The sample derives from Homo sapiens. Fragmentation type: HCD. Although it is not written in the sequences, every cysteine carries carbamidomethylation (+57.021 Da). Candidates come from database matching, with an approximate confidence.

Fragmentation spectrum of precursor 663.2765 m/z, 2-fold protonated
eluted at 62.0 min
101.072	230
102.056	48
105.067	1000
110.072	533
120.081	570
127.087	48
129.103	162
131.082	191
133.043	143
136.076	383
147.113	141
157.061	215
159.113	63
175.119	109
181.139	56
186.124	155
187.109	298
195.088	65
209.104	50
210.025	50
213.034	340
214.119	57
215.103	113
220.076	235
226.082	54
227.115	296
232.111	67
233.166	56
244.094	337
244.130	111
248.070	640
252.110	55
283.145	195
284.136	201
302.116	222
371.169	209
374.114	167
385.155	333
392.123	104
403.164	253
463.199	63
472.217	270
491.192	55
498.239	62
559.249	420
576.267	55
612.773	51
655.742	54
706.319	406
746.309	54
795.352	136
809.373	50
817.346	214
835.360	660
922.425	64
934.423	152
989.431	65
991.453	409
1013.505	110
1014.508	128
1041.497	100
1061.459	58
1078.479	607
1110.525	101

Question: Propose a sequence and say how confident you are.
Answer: SCSGVEFSTSGHA (99%)

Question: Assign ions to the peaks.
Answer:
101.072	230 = n/a
102.056	48 = imm E
105.067	1000 = n/a
110.072	533 = imm H
120.081	570 = imm F
127.087	48 = n/a
129.103	162 = n/a
131.082	191 = n/a
133.043	143 = imm C(cam)
136.076	383 = n/a
147.113	141 = n/a
157.061	215 = n/a
159.113	63 = n/a
175.119	109 = n/a
181.139	56 = n/a
186.124	155 = n/a
187.109	298 = n/a
195.088	65 = GH internal
209.104	50 = y2-H2O
210.025	50 = n/a
213.034	340 = n/a
214.119	57 = n/a
215.103	113 = n/a
220.076	235 = a2
226.082	54 = n/a
227.115	296 = y2
232.111	67 = n/a
233.166	56 = n/a
244.094	337 = n/a
244.130	111 = SGV internal
248.070	640 = b2
252.110	55 = n/a
283.145	195 = n/a
284.136	201 = y3
302.116	222 = n/a
371.169	209 = y4
374.114	167 = b4-H2O
385.155	333 = n/a
392.123	104 = b4
403.164	253 = n/a
463.199	63 = a5
472.217	270 = y5
491.192	55 = b5
498.239	62 = n/a
559.249	420 = y6
576.267	55 = n/a
612.773	51 = n/a
655.742	54 = n/a
706.319	406 = y7
746.309	54 = n/a
795.352	136 = n/a
809.373	50 = n/a
817.346	214 = y8-H2O
835.360	660 = y8
922.425	64 = n/a
934.423	152 = y9
989.431	65 = n/a
991.453	409 = y10
1013.505	110 = n/a
1014.508	128 = n/a
1041.497	100 = n/a
1061.459	58 = n/a
1078.479	607 = y11
1110.525	101 = n/a

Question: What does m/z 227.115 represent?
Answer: The ion y2 gives the peak at m/z 227.115; it corresponds to the last 2 residues (HA), charge 1+.